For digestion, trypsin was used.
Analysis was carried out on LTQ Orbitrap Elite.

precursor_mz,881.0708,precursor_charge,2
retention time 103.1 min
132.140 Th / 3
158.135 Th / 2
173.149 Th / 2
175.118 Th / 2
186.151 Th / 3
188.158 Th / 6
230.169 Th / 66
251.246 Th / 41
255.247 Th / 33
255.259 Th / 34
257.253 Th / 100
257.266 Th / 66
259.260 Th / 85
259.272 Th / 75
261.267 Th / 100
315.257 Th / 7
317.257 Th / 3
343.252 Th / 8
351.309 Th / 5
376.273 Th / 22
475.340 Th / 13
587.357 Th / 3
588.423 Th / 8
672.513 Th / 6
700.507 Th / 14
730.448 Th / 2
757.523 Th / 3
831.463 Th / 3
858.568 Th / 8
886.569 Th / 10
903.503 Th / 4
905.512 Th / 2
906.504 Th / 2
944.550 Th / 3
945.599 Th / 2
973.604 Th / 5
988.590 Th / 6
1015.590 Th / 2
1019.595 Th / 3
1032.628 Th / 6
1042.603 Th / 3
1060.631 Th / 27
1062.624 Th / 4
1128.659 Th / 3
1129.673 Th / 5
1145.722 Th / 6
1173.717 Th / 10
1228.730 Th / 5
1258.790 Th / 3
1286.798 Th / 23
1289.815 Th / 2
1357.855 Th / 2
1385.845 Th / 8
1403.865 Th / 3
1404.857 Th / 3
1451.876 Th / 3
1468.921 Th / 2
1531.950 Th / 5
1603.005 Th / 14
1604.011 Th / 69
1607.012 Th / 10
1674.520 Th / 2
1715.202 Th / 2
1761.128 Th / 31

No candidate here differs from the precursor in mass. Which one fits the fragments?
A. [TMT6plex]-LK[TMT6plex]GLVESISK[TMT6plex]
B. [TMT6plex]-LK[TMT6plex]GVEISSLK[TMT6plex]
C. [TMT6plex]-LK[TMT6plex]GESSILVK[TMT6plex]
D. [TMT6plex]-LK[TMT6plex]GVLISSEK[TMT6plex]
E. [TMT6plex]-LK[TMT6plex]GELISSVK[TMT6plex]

C, sequence [TMT6plex]-LK[TMT6plex]GESSILVK[TMT6plex].

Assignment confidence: near certain, 99%
Ions assigned: cleaved tag at 230.169; a1 at 315.257; b1 at 343.252; y1 at 376.273; y2 at 475.340; b7++ at 587.357; y3 at 588.423; a2 at 672.513; b2 at 700.507; b3 at 757.523; b4 at 886.569; b5 at 973.604; b6 at 1060.631; a7 at 1145.722; b7 at 1173.717; b8 at 1286.798; precursor at 1761.128